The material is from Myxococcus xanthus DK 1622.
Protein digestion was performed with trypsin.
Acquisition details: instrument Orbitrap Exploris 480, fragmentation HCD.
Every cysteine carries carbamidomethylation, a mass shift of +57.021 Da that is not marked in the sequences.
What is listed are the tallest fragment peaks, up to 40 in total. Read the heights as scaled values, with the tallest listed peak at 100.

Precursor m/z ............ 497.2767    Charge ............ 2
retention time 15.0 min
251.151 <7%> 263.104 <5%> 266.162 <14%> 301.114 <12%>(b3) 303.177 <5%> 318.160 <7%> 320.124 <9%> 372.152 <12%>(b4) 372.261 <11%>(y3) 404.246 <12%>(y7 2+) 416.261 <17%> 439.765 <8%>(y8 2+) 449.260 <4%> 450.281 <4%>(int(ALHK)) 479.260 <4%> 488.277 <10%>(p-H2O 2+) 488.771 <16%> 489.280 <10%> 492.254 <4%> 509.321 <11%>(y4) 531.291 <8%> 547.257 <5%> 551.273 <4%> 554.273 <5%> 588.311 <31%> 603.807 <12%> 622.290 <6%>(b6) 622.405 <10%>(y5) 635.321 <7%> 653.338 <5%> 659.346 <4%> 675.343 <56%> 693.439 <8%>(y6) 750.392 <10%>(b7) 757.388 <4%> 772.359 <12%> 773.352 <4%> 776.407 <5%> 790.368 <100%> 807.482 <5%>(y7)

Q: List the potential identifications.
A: DANALHKPK
Conf.: 0.99

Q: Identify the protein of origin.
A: Transcription termination factor Rho (rho, Q1D0P8), residues 292 to 300.

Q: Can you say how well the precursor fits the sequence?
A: Calculation gives m/z 497.2774, hence an error of -1.5 ppm.

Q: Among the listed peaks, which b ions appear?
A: b3, b4, b6 and b7.

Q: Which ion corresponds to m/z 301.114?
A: m/z 301.114 = b3; the first 3 residues (DAN), charge 1+.